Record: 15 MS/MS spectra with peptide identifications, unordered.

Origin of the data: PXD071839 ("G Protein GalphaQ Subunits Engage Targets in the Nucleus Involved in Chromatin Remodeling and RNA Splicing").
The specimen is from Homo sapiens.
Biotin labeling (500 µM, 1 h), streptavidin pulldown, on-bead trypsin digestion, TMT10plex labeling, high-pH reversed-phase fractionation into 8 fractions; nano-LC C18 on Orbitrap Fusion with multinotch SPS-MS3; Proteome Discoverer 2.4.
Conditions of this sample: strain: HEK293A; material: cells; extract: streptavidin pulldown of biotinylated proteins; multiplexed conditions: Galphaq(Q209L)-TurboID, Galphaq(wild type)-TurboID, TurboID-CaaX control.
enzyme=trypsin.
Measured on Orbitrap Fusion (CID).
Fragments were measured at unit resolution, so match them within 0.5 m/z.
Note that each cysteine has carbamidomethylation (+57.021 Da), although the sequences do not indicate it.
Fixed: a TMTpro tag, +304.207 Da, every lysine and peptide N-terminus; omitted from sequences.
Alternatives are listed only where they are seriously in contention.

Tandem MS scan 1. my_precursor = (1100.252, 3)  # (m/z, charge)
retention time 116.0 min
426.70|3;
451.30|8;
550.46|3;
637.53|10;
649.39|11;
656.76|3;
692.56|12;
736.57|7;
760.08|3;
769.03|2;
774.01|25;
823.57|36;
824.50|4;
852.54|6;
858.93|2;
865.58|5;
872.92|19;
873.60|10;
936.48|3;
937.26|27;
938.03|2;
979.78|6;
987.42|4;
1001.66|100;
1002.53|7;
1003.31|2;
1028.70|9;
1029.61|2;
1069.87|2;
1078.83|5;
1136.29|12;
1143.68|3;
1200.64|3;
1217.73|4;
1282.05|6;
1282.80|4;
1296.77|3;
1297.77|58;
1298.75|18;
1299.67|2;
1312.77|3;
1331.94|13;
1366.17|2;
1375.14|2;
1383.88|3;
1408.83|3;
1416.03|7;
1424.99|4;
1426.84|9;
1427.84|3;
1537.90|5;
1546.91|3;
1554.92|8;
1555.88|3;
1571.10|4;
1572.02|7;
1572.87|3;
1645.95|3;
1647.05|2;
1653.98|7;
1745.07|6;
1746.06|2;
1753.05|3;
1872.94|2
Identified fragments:
| m/z | ion |
|---|---|
| 451.30 | y1 |
| 550.46 | y2 |
| 637.53 | y3 |
| 736.57 | y4 |
| 865.58 | y5 |
| 1028.70 | y6 |
| 1143.68 | y7 |
| 1200.64 | y8 |
| 1297.77 | y9 |
| 649.39 | y9²⁺ |
| 1426.84 | y10 |
| 1554.92 | y11 |
| 1653.98 | y12 |
| 1753.05 | y13 |
| 852.54 | b2 |
| 1312.77 | b7 |
| 1383.88 | b8 |
| 692.56 | b8²⁺ |
| 1546.91 | b9 |
| 774.01 | b9²⁺ |
| 1645.95 | b10 |
| 823.57 | b10²⁺ |
| 1745.07 | b11 |
| 872.92 | b11²⁺ |
| 937.26 | b12²⁺ |
| 1001.66 | b13²⁺ |
| 1078.83 | b15²⁺ |
| 1136.29 | b16²⁺ |
| 1217.73 | b17²⁺ |
| 1331.94 | b19²⁺ |
| 1424.99 | b21²⁺ |
| 1408.83 | y10-H2O |
| 1537.90 | y11-NH3 |
| 769.03 | y11-H2O²⁺ |
| 1029.61 | y6 M+1 |
| 1298.75 | y9 M+1 |
| 1427.84 | y10 M+1 |
| 1555.88 | y11 M+1 |
| 1647.05 | b10 M+1 |
| 1746.06 | b11 M+1 |
Possible identities:
1) KDGSCGVAYVVQEPGDYEVSVK, probability 99%
Elemental formula: C127[13C]21H235N29[15N]6O46S; Monoisotopic mass: 3297.7373 Da; Explained intensity: 83%; Protein's organism: Homo sapiens; Residues whose order the peaks leave open: K1-D2, G3-V7

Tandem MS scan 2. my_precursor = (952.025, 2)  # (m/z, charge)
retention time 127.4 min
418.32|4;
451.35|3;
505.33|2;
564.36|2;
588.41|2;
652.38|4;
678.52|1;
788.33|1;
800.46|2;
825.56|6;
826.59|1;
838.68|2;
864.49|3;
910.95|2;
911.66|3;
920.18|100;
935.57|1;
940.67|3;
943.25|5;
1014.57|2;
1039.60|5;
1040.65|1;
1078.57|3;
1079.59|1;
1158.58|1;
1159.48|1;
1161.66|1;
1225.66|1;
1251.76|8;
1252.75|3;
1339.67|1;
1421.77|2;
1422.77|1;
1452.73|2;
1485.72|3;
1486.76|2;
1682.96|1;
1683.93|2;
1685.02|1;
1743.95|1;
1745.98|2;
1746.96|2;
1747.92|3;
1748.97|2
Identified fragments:
| m/z | ion |
|---|---|
| 451.35 | y1 |
| 678.52 | y3 |
| 825.56 | y4 |
| 940.67 | y5 |
| 1039.60 | y6 |
| 1251.76 | y8 |
| 1485.72 | y10 |
| 418.32 | b1 |
| 505.33 | b2 |
| 652.38 | b3 |
| 864.49 | b5 |
| 1078.57 | b7 |
| 1225.66 | b8 |
| 1339.67 | b9 |
| 1452.73 | b10 |
| 943.25 | precursor-H2O²⁺ |
| 826.59 | y4 M+1 |
| 1040.65 | y6 M+1 |
| 1079.59 | b7 M+1 |
| 1252.75 | y8 M+1 |
| 1486.76 | y10 M+1 |
Possible identities:
1) ISM(+15.99)PDVDFNLK, probability 99%
Elemental formula: C73[13C]14H141N15[15N]4O25S; Monoisotopic mass: 1902.0418 Da; Explained intensity: 31%; Protein's organism: Homo sapiens; Residues whose order the peaks leave open: P4-D5

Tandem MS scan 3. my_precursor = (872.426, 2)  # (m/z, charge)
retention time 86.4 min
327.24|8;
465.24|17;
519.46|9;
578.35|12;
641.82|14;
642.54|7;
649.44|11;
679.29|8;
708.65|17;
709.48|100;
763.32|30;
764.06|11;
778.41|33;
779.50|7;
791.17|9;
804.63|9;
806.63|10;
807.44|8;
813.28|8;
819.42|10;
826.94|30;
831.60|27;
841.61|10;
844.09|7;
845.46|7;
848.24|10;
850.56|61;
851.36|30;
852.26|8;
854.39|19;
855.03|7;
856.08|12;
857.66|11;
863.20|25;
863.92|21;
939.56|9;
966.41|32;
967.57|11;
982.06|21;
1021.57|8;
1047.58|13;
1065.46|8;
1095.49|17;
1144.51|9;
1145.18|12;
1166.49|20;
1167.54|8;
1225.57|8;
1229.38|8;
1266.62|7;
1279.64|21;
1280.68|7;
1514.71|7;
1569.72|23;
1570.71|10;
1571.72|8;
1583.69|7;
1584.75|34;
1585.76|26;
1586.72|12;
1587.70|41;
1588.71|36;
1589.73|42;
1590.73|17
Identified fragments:
| m/z | ion |
|---|---|
| 679.29 | y6 |
| 966.41 | y9 |
| 1095.49 | y10 |
| 1166.49 | y11 |
| 1279.64 | y12 |
| 465.24 | b1 |
| 578.35 | b2 |
| 649.44 | b3 |
| 1065.46 | b7 |
| 1225.57 | b8 |
| 1569.72 | b12 |
| 1047.58 | b7-H2O |
| 778.41 | b4 or y7 |
| 967.57 | y9 M+1 |
| 1167.54 | y11 M+1 |
| 1280.68 | y12 M+1 |
| 1570.71 | b12 M+1 |
Possible identities:
1) CLAETSVCGATDR, probability 99%
Elemental formula: C63[13C]7H119N19[15N]2O26S2; Monoisotopic mass: 1742.8252 Da; Explained intensity: 23%; Protein's organism: Homo sapiens; Residues whose order the peaks leave open: T5-V7, G9-D12

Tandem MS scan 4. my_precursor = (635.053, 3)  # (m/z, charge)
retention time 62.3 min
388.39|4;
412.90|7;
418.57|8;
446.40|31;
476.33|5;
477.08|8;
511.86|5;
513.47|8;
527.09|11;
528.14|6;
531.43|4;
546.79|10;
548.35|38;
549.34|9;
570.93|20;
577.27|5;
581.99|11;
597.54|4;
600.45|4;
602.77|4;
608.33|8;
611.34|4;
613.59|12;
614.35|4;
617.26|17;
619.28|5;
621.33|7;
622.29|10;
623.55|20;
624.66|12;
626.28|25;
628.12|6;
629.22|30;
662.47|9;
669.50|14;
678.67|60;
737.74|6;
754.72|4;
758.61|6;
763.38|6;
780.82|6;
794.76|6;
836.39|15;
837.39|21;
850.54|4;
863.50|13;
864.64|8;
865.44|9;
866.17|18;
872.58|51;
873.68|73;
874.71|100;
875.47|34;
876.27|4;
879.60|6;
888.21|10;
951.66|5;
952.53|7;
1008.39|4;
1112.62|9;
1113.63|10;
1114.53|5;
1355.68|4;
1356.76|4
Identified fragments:
| m/z | ion |
|---|---|
| 548.35 | y2 |
| 662.47 | y3 |
| 763.38 | y4 |
| 850.54 | y5 |
| 951.66 | y6 |
| 476.33 | y6²⁺ |
| 412.90 | b2²⁺ |
| 952.53 | b3 |
| 527.09 | b4²⁺ |
| 570.93 | b5²⁺ |
| 621.33 | b6²⁺ |
| 1355.68 | b7 |
| 678.67 | b7²⁺ |
| 669.50 | b7-H2O²⁺ |
| 629.22 | precursor-H2O³⁺ |
| 549.34 | y2 M+1 |
| 1356.76 | b7 M+1 |
Possible identities:
1) KSQTSTNPK, probability 99%
Elemental formula: C64[13C]21H146N16[15N]6O25; Monoisotopic mass: 1902.1356 Da; Explained intensity: 27%; Protein's organism: Homo sapiens; Residues whose order the peaks leave open: K1-S2, P8-K9

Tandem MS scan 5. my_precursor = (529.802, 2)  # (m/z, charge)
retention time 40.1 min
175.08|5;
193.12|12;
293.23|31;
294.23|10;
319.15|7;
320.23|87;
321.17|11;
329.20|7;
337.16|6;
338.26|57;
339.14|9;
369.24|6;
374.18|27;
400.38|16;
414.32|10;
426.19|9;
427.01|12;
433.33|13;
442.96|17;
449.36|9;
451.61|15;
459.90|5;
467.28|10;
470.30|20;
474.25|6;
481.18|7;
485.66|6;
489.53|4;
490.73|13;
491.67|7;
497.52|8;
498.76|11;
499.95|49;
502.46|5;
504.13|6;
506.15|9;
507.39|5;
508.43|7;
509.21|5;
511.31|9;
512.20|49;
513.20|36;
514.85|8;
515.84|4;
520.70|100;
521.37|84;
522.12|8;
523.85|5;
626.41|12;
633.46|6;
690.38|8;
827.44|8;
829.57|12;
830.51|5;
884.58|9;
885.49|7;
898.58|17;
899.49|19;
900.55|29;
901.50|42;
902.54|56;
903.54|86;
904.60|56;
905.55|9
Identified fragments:
| m/z | ion |
|---|---|
| 175.08 | y1 |
| 369.24 | y3 |
| 426.19 | y4 |
| 626.41 | y6 |
| 433.33 | b1 |
| 633.46 | b3 |
| 690.38 | b4 |
| 827.44 | b5 |
| 414.32 | b5²⁺ |
| 884.58 | b6 |
| 442.96 | b6²⁺ |
| 502.46 | b2-H2O |
| 520.70 | precursor-H2O²⁺ |
Possible identities:
1) QSLGHGR, probability 95%
Elemental formula: C38[13C]7H76N14[15N]2O13; Monoisotopic mass: 1057.5953 Da; Explained intensity: 17%; Protein's organism: Homo sapiens; Residues whose order the peaks leave open: S2-L3

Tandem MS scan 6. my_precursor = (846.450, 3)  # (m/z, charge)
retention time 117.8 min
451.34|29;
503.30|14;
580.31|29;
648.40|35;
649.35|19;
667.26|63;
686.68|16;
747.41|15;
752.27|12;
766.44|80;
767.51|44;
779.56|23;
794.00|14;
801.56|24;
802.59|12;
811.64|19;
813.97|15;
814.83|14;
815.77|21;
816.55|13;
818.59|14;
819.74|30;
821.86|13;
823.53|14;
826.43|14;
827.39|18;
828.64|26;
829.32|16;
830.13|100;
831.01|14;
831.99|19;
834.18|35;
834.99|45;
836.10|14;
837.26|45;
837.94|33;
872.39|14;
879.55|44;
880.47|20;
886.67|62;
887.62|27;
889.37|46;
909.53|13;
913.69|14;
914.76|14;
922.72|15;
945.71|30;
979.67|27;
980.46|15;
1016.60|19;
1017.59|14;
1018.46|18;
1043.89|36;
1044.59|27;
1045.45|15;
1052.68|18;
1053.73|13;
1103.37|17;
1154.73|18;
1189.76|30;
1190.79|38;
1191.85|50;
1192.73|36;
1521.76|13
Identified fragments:
| m/z | ion |
|---|---|
| 451.34 | y1 |
| 580.31 | y2 |
| 766.44 | y3 |
| 879.55 | y4 |
| 1016.60 | y5 |
| 945.71 | y14²⁺ |
| 1052.68 | y16²⁺ |
| 648.40 | b3 |
| 1521.76 | b12 |
| 830.13 | b13²⁺ |
| 886.67 | b14²⁺ |
| 979.67 | b15²⁺ |
| 1043.89 | b16²⁺ |
| 823.53 | y12-H2O²⁺ |
| 649.35 | b3 M+1 |
| 767.51 | y3 M+1 |
| 880.47 | y4 M+1 |
| 1017.59 | y5 M+1 |
Possible identities:
1) ETIPEETASSTAHLWEK, probability 99%
Elemental formula: C100[13C]14H179N23[15N]4O37; Monoisotopic mass: 2536.3306 Da; Explained intensity: 38%; Protein's organism: Homo sapiens; Residues whose order the peaks leave open: T2-I3, P4-A12

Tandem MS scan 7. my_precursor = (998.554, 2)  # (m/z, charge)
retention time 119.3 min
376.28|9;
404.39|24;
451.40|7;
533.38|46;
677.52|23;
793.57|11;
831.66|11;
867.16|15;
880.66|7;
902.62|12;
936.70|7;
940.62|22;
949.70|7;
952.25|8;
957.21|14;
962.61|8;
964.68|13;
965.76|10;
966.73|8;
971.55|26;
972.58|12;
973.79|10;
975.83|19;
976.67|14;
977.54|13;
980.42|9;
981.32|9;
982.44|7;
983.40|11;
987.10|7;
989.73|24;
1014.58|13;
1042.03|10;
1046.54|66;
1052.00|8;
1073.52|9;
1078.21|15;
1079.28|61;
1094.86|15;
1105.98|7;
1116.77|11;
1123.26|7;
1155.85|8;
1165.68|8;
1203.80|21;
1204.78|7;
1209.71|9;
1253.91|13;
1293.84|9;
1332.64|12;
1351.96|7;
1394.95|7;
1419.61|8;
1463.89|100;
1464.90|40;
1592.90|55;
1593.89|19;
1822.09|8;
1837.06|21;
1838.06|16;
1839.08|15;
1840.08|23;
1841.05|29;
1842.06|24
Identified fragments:
| m/z | ion |
|---|---|
| 831.66 | y7 |
| 902.62 | y8 |
| 1116.77 | y10 |
| 1203.80 | y11 |
| 1463.89 | y13 |
| 1592.90 | y14 |
| 404.39 | b1 |
| 533.38 | b2 |
| 793.57 | b4 |
| 880.66 | b5 |
| 1165.68 | b8 |
| 1293.84 | b9 |
| 1822.09 | b14 |
| 376.28 | a1 |
| 989.73 | precursor-H2O²⁺ |
| 1204.78 | y11 M+1 |
| 1464.90 | y13 M+1 |
| 1593.89 | y14 M+1 |
Possible identities:
1) VEPYSLTAQQSSLIR, probability 99%
Elemental formula: C82[13C]7H147N21[15N]2O28; Monoisotopic mass: 1995.0961 Da; Explained intensity: 38%; Protein's organism: Homo sapiens; Residues whose order the peaks leave open: P3-Y4, L6-T7, Q10-I14

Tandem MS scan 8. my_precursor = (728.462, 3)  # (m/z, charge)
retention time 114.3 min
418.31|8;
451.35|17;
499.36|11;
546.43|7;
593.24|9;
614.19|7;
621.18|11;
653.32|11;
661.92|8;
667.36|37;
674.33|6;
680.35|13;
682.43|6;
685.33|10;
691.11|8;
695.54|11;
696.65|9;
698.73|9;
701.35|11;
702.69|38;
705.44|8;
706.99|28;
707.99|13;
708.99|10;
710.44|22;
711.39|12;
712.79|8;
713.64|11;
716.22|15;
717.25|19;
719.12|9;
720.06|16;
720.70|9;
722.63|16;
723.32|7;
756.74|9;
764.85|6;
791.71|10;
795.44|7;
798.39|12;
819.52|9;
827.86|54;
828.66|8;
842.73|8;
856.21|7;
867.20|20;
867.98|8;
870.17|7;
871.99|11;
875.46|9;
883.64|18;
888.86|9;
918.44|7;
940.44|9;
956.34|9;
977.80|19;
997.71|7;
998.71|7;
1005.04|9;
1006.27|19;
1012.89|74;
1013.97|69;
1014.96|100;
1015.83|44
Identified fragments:
| m/z | ion |
|---|---|
| 451.35 | y1 |
| 997.71 | y3 |
| 819.52 | y9²⁺ |
| 418.31 | b1 |
| 546.43 | b2 |
| 674.33 | b3 |
| 867.20 | b10²⁺ |
| 883.64 | y2 or y10²⁺ |
| 722.63 | precursor-H2O³⁺ |
Possible identities:
1) LQQTLNALNKK, probability 90%
Elemental formula: C79[13C]21H174N20[15N]6O26; Monoisotopic mass: 2182.3619 Da; Explained intensity: 10%; Protein's organism: Homo sapiens; Residues whose order the peaks leave open: T4-L8, N9-K10

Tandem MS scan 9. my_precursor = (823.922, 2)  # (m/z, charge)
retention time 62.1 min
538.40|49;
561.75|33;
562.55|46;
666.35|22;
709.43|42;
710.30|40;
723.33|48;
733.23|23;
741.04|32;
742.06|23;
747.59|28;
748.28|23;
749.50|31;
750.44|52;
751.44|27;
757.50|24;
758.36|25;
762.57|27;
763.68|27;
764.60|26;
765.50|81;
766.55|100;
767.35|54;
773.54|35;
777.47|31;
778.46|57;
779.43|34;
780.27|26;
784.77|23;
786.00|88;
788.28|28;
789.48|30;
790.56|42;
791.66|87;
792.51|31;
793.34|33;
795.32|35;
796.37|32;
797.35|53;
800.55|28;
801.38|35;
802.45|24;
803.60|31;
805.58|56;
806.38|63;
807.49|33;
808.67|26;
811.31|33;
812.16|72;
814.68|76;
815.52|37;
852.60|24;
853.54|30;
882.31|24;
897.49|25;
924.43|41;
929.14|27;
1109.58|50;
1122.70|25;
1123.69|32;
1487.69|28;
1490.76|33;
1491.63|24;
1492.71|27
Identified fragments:
| m/z | ion |
|---|---|
| 538.40 | y2 |
| 750.44 | y4 |
| 924.43 | y6 |
| 723.33 | b4 |
| 897.49 | b6 |
| 1109.58 | b8 |
| 814.68 | precursor-H2O²⁺ |
| 751.44 | y4 M+1 |
Possible identities:
1) SESDSSPDSK, probability 90%
Elemental formula: C55[13C]14H113N13[15N]4O28; Monoisotopic mass: 1645.8292 Da; Explained intensity: 15%; Protein's organism: Homo sapiens; Residues whose order the peaks leave open: S1-D4, P7-D8, S9-K10

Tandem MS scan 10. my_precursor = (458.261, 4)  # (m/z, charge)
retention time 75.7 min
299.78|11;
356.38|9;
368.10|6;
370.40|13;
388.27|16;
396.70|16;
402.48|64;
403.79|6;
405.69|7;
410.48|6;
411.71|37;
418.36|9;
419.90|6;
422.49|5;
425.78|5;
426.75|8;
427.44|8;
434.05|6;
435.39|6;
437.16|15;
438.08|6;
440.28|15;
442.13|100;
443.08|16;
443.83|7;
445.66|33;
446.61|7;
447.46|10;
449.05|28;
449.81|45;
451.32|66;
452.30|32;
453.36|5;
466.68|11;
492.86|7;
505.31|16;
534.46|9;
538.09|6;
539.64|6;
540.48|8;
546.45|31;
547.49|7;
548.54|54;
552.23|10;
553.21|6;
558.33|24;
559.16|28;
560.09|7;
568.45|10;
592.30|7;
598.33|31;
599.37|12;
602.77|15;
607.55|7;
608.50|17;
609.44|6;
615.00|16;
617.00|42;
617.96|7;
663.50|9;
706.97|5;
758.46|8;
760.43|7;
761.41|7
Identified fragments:
| m/z | ion |
|---|---|
| 451.32 | y1 |
| 598.33 | y2 |
| 299.78 | y2²⁺ |
| 546.45 | y6²⁺ |
| 615.00 | y7²⁺ |
| 663.50 | y8²⁺ |
| 706.97 | y9²⁺ |
| 505.31 | b2 |
| 370.40 | b4²⁺ |
| 427.44 | b5²⁺ |
| 548.54 | b7²⁺ |
| 617.00 | b8²⁺ |
| 411.71 | b8³⁺ |
| 418.36 | b1 or b5-H2O²⁺ |
| 599.37 | y2 M+1 |
Possible identities:
1) ISPHNNQHFK, probability 98%
Elemental formula: C70[13C]14H130N20[15N]4O21; Monoisotopic mass: 1829.0193 Da; Explained intensity: 34%; Protein's organism: Homo sapiens; Residues whose order the peaks leave open: N6-Q7

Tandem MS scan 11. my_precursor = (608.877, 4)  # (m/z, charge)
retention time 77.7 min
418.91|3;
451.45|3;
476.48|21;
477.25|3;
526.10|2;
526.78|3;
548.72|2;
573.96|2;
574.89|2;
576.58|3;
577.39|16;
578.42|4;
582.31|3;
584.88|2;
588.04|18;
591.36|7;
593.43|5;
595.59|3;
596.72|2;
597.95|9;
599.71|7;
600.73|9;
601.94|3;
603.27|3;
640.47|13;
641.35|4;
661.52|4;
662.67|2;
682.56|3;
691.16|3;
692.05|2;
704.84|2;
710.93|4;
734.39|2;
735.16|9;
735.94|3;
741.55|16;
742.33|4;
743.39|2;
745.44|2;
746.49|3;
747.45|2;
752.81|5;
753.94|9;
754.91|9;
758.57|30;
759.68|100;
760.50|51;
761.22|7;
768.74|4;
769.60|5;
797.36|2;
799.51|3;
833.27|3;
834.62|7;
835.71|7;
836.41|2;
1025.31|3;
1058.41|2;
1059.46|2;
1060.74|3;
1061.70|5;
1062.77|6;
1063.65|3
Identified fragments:
| m/z | ion |
|---|---|
| 451.45 | y1 |
| 640.47 | y6²⁺ |
| 741.55 | y8²⁺ |
| 476.48 | b3²⁺ |
| 577.39 | b5²⁺ |
Possible identities:
1) KVDTTPNQGKK, probability 90%
Elemental formula: C83[13C]28H190N20[15N]8O30; Monoisotopic mass: 2431.4905 Da; Explained intensity: 14%; Protein's organism: Homo sapiens; Residues whose order the peaks leave open: K1-D3, P6-K10

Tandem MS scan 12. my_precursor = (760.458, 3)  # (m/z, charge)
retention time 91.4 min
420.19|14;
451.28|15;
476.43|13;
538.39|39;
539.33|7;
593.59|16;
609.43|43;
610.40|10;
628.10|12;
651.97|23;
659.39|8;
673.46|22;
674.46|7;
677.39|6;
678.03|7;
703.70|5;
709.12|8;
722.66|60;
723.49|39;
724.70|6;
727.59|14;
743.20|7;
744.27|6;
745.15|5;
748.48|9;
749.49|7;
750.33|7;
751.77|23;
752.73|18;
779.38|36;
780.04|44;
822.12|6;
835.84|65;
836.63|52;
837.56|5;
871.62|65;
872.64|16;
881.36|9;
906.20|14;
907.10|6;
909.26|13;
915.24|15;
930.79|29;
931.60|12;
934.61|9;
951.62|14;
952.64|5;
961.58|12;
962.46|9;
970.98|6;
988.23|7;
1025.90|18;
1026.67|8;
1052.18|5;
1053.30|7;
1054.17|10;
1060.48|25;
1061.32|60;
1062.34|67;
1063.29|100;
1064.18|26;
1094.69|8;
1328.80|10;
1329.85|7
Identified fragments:
| m/z | ion |
|---|---|
| 451.28 | y1 |
| 538.39 | y2 |
| 609.43 | y3 |
| 722.66 | y4 |
| 1094.69 | y7 |
| 1328.80 | y9 |
| 881.36 | y10²⁺ |
| 930.79 | y11²⁺ |
| 420.19 | b1 |
| 951.62 | b3 |
| 593.59 | b5²⁺ |
| 673.46 | b6²⁺ |
| 779.38 | b8²⁺ |
| 871.62 | b10²⁺ |
| 915.24 | b11²⁺ |
| 906.20 | b11-H2O²⁺ |
| 835.84 | y5 or b9²⁺ |
| 934.61 | y6 or b3-NH3 |
| 539.33 | y2 M+1 |
| 610.40 | y3 M+1 |
| 952.64 | b3 M+1 |
| 1329.85 | y9 M+1 |
Possible identities:
1) DVKPHCVLLASK, probability 99%
Elemental formula: C84[13C]21H178N20[15N]6O26S; Monoisotopic mass: 2278.3653 Da; Explained intensity: 41%; Protein's organism: Homo sapiens; Residues whose order the peaks leave open: P4-H5, V7-L8

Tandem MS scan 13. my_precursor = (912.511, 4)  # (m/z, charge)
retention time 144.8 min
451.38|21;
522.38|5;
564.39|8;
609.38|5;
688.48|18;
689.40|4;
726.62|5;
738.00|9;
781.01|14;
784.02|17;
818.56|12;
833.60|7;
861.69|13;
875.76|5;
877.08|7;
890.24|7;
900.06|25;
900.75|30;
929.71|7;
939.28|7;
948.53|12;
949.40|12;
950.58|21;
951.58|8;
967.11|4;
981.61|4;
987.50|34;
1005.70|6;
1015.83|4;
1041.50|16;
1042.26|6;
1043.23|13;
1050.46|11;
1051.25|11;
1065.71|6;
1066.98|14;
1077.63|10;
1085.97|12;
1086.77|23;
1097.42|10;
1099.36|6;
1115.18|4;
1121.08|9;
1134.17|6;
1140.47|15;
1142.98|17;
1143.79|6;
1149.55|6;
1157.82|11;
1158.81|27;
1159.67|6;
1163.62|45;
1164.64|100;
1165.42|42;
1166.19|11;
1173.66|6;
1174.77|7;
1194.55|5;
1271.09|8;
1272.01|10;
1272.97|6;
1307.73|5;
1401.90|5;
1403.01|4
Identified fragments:
| m/z | ion |
|---|---|
| 688.48 | y6 |
| 950.58 | y8 |
| 1065.71 | y9 |
| 1194.55 | y10 |
| 1307.73 | y11 |
| 1041.50 | y15²⁺ |
| 877.08 | y17³⁺ |
| 900.75 | y18³⁺ |
| 1077.63 | y23³⁺ |
| 948.53 | b6 |
| 726.62 | b8²⁺ |
| 784.02 | b9²⁺ |
| 890.24 | b11²⁺ |
| 738.00 | b12³⁺ |
| 781.01 | b13³⁺ |
| 818.56 | b14³⁺ |
| 861.69 | b15³⁺ |
| 900.06 | b16³⁺ |
| 987.50 | b18³⁺ |
| 1097.42 | b12-H2O²⁺ or b21³⁺ |
| 689.40 | y6 M+1 |
| 951.58 | y8 M+1 |
Possible identities:
1) LNTAEDAKDVIKEIEDFDSLEALR, probability 99%
Elemental formula: C142[13C]21H267N33[15N]6O53; Monoisotopic mass: 3645.9923 Da; Explained intensity: 35%; Protein's organism: Homo sapiens; Residues whose order the peaks leave open: N2-D6, V10-I11, F17-D18, S19-R24

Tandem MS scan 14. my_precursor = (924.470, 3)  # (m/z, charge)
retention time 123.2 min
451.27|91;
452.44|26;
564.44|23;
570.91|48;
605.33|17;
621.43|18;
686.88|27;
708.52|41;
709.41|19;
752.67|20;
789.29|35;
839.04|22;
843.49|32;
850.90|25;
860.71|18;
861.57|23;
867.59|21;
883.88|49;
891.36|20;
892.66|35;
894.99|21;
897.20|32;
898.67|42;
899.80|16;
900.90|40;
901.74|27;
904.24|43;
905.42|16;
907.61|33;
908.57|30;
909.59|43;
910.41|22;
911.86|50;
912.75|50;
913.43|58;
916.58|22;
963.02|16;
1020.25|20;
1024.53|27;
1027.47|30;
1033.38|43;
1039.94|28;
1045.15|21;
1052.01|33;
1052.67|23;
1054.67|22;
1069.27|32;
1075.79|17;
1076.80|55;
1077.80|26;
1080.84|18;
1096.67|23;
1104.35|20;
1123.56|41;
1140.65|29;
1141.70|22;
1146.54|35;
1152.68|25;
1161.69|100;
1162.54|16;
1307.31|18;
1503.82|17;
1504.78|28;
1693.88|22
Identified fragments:
| m/z | ion |
|---|---|
| 451.27 | y1 |
| 564.44 | y2 |
| 621.43 | y3 |
| 708.52 | y4 |
| 1039.94 | y16²⁺ |
| 1503.82 | b11 |
| 752.67 | b11²⁺ |
| 1104.35 | b18²⁺ |
| 686.88 | b10-H2O²⁺ |
| 850.90 | b13-H2O²⁺ |
| 570.91 | y8²⁺ or b8²⁺ |
| 1140.65 | y8 or b8 |
| 452.44 | y1 M+1 |
| 709.41 | y4 M+1 |
Possible identities:
1) FGGQGNQFSYIQSGCQSGIK, probability 90%
Elemental formula: C109[13C]14H189N29[15N]4O37S; Monoisotopic mass: 2770.3994 Da; Explained intensity: 22%; Protein's organism: Homo sapiens; Residues whose order the peaks leave open: F1-Q4, G5-I11, Q12-Q16

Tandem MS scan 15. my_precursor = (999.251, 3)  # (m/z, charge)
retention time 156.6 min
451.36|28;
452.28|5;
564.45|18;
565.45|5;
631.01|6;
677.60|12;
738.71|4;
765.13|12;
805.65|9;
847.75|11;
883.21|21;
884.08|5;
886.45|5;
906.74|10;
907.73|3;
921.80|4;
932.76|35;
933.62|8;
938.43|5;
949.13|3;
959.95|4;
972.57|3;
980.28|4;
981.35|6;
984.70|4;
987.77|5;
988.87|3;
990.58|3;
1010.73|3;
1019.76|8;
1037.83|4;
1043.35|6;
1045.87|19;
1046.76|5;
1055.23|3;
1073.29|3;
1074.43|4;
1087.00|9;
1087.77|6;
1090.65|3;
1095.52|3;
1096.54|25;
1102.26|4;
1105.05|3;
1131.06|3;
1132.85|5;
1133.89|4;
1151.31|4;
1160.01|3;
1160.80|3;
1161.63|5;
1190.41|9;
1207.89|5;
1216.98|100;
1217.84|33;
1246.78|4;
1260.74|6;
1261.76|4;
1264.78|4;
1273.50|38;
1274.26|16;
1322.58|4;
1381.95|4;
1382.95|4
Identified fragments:
| m/z | ion |
|---|---|
| 451.36 | y1 |
| 564.45 | y2 |
| 677.60 | y3 |
| 805.65 | y4 |
| 906.74 | y5 |
| 1019.76 | y6 |
| 1132.85 | y7 |
| 1090.65 | b8 |
| 1161.63 | b9 |
| 1260.74 | b10 |
| 847.75 | b14²⁺ |
| 883.21 | b15²⁺ |
| 932.76 | b16²⁺ |
| 1045.87 | b18²⁺ |
| 1096.54 | b19²⁺ |
| 1216.98 | b21²⁺ |
| 1273.50 | b22²⁺ |
| 765.13 | b13-H2O²⁺ |
| 452.28 | y1 M+1 |
| 565.45 | y2 M+1 |
| 907.73 | y5 M+1 |
| 1133.89 | y7 M+1 |
| 1261.76 | b10 M+1 |
Possible identities:
1) VETDAAQAAVQSAFAVLLTQLIK, probability 90%
Elemental formula: C123[13C]14H229N29[15N]4O40; Monoisotopic mass: 2994.7251 Da; Explained intensity: 63%; Protein's organism: Homo sapiens; Residues whose order the peaks leave open: V1-A8, Q11-F14